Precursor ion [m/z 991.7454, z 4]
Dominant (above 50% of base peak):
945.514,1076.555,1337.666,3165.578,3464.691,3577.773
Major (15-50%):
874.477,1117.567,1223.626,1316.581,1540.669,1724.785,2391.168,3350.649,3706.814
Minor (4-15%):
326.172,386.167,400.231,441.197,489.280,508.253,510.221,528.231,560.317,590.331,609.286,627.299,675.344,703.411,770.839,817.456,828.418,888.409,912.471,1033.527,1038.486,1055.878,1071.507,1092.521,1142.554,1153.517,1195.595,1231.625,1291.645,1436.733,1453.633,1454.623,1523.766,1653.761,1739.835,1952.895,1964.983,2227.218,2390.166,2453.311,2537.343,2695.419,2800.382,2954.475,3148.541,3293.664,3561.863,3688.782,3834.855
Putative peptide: GAGAELNGQPLRPGSPAPGAVLEVAISHYDFTDDEQKR via the M+1 peak
ID confidence: moderate, 70%
Other candidates: GAGAELN(+0.98)GQPLRPGSPAPGAVLEVAISHYDFTDDEQKR (very weak, 25%)
A deamidated peptide is hard to tell from a heavier isotope of the unmodified one.
Protein's organism: Streptomyces rimosus
Marked peaks, taking the likeliest candidate: 386.167 -> b_5 | 560.317 -> y_4 | 675.344 -> y_5 | 770.839 -> y_12²⁺ | 1038.486 -> y_8 | 1055.878 -> y_29³⁺ | 1117.567 -> y_31³⁺ | 1153.517 -> y_9 | 1195.595 -> y_21²⁺ | 1316.581 -> y_10 | 1453.633 -> y_11 | 1454.623 -> y_11 isotope | 1540.669 -> y_12 | 1653.761 -> y_13 | 1724.785 -> y_14 | 1952.895 -> y_16 | 2390.166 -> y_21 | 2391.168 -> y_21 isotope | 3148.541 -> y_29-NH3 | 3165.578 -> y_29 | 3293.664 -> y_30 | 3350.649 -> y_31 | 3464.691 -> y_32 | 3577.773 -> y_33 | 3688.782 -> y_34-H2O | 3706.814 -> y_34 | 3834.855 -> y_36

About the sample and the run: The sample was prepared from Streptomyces rimosus subsp. rimosus. Sample details: material: cells. Proteolysis was carried out with trypsin. MS used: Q Exactive HF. Note that fragments of known charge are reported as if singly charged.